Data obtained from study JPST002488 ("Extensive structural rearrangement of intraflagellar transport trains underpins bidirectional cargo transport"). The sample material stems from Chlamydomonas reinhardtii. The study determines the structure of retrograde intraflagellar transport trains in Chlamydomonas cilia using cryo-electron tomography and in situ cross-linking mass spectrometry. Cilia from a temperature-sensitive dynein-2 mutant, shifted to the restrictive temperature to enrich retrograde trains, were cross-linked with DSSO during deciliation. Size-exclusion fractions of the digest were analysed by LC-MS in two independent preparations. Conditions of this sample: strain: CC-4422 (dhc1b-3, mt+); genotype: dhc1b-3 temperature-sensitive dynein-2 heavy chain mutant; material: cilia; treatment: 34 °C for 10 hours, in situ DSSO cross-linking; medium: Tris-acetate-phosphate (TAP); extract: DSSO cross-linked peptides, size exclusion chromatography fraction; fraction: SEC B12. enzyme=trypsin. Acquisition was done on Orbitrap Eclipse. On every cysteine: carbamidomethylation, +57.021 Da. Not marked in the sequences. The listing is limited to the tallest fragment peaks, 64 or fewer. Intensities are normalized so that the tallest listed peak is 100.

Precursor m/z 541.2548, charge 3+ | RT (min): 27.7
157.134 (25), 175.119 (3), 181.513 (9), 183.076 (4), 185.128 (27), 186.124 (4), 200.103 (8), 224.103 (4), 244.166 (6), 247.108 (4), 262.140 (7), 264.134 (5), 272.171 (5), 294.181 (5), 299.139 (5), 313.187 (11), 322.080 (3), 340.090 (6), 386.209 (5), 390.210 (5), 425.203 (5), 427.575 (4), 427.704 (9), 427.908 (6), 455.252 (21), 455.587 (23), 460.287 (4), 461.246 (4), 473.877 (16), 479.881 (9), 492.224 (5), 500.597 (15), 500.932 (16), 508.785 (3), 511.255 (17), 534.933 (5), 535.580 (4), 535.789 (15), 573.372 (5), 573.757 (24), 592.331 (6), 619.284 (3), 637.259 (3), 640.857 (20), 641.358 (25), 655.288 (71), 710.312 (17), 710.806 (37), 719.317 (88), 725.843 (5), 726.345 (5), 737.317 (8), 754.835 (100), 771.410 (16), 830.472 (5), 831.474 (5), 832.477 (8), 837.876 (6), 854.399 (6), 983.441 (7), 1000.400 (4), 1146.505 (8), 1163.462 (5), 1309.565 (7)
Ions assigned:
262.140	y2
425.203	y3
854.399	y7
427.704	y7²⁺
983.441	y8
492.224	y8²⁺
1146.505	y9
573.757	y9²⁺
1309.565	y10
655.288	y10²⁺
719.317	y11²⁺
479.881	y11³⁺
754.835	y12²⁺
185.128	b2
313.187	b3
710.312	y11-H2O²⁺
710.806	y11-NH3²⁺
157.134	a2
535.580	precursor-NH3³⁺
200.103	int. AQ
Call: IAQYYESRGEYDK 99%
Modifications: none | Monoisotopic mass: 1620.7420 Da | Cleavages seen: 8 of 12 | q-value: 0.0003 | Taxon: Chlamydomonas reinhardtii